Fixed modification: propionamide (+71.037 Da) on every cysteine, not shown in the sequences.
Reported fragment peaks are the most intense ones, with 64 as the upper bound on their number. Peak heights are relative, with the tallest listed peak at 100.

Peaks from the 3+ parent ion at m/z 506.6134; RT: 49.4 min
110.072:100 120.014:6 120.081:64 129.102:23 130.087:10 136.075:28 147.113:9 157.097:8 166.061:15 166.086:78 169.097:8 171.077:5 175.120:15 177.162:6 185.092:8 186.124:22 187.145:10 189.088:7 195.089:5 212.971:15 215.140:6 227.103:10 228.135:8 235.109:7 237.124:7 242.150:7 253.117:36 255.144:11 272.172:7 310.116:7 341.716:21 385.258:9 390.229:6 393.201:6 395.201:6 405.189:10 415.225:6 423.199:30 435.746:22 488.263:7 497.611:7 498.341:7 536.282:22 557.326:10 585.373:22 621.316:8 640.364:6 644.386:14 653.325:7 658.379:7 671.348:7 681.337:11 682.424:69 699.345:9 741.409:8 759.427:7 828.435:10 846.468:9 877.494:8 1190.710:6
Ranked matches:
1. (+27.99)-HGSIIYHPSLLPR (75%)
2. (+27.99)-HGSIIYHPSILPR (10%)
Leucine and isoleucine cannot be told apart here.
Ions assigned (best match):
110.072 → immonium H
136.075 → immonium Y
157.097 → int PS-CO
166.061 → b1
175.120 → y1
185.092 → int PS
195.089 → a2
255.144 → y2-NH3
272.172 → y2
310.116 → b3
341.716 → y6++
385.258 → y3
395.201 → a4
405.189 → b4-H2O
423.199 → b4
498.341 → y4
536.282 → b5
585.373 → y5
671.348 → a6
681.337 → b6-H2O
682.424 → y6
699.345 → b6
1190.710 → y10-H2O

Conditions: The material is from Bos taurus. Sample conditions: strain: German Holstein; material: kidney cortex and medulla; medium: total mixed ration, 15% crude protein. The digesting enzyme was trypsin. Data acquired on Q Exactive HF.